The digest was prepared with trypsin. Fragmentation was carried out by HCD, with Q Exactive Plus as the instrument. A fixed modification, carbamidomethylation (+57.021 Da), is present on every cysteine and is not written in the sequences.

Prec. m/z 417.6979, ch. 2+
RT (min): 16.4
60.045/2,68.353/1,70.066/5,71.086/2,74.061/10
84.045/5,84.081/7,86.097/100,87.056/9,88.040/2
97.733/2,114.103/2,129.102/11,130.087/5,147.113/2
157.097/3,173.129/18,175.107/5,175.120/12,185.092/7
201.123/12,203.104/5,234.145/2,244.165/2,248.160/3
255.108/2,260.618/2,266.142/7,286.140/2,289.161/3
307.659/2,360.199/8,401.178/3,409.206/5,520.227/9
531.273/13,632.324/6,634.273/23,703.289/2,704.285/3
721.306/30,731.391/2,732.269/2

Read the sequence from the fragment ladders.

The precursor m/z of 417.6979 at charge 2+ translates to a neutral mass of 833.381 Da.

We read the y series from the C-terminus, starting from water plus a proton (19.018):
y1 175.120: +156.102 = R
y2 289.161: +114.041 = N
y3 360.199: +71.038 = A
y4 520.227: +160.028 = C(+57.02)
y5 634.273: +114.046 = N
y6 721.306: +87.033 = S
Remaining mass between the last y ion and MH+: 113.08 = L/I

The matched peptide is LSNCANR, calculated mass 833.381 Da. Caveat: nothing in these steps tells L from I.

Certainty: very strong, 99%
Fragment matches:
imm. L/I 86.097
y6 721.306
y5 634.273
a2 173.129
b2 201.123
y1 175.120
y4 520.227
imm. N 87.056
y3 360.199
y2 289.161
y6-H2O 703.289
imm. S 60.045
y4 2+ 260.618